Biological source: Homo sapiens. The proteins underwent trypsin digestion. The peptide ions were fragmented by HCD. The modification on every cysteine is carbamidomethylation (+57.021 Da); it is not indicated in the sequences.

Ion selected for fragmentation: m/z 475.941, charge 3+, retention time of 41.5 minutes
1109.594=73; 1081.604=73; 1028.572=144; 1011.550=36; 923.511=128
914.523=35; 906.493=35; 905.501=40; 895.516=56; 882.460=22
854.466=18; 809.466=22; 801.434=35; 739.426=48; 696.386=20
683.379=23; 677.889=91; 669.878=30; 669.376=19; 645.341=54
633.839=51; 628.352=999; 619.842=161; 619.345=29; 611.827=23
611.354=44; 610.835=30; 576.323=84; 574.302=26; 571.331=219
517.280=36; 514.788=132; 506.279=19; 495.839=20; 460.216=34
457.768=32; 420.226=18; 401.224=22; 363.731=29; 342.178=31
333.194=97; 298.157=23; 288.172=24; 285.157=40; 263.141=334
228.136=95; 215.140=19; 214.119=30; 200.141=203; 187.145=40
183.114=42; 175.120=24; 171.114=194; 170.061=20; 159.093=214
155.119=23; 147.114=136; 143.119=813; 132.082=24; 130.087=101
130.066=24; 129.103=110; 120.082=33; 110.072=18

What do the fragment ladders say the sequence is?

The precursor at m/z 475.941 with charge 3+ has a neutral mass of 1424.801 Da.

y series | from C-terminus | start H2O + H+ (19.018):
y1 147.114: +128.096 = K
y2 333.194: +186.080 = W
y3 420.226: +87.032 = S
y4 517.280: +97.054 = P
y5 574.302: +57.022 = G
y6 645.341: +71.039 = A
y7 801.434: +156.093 = R
y8 914.523: +113.089 = L/I
y9 1028.572: +114.049 = N
Last y ion to MH+: 397.24 = a gap, left open

The b series is read from the N-terminus and starts from a proton (1.007):
b2 171.114: +170.107 = a gap that may be A + V, or G + L/I (this step gives no order)
b3 285.157: +114.043 = N

Given the precursor mass, the b ion at 285.157 and the y ion at 1028.572 break bonds that are 113.09 apart: L/I

Sequence with mass gaps: <gap 170.107>NLNLRAGPSWK. L = Leu or Ile.

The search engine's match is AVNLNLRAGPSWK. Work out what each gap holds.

170.107 = AV (calculated 170.106)
Total: 1424.789 Da calculated, 1424.801 Da from the precursor.

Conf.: 99%
Fragment matches: [(147.114, "y1"), (333.194, "y2"), (420.226, "y3"), (517.280, "y4"), (574.302, "y5"), (645.341, "y6"), (801.434, "y7"), (401.224, "y7 2+"), (914.523, "y8"), (457.768, "y8 2+"), (1028.572, "y9"), (514.788, "y9 2+"), (571.331, "y10 2+"), (628.352, "y11 2+"), (677.889, "y12 2+"), (171.114, "b2"), (285.157, "b3"), (129.103, "y1-H2O"), (130.087, "y1-NH3"), (1011.550, "y9-NH3"), (506.279, "y9-NH3 2+"), (619.345, "y11-H2O 2+"), (619.842, "y11-NH3 2+"), (669.376, "y12-NH3 2+"), (143.119, "a2"), (200.141, "int. NL-CO"), (214.119, "int. VN"), (228.136, "int. NL"), (342.178, "int. NLN"), (159.093, "Imm-W"), (669.878, "y12-NH3 2+ iso1")]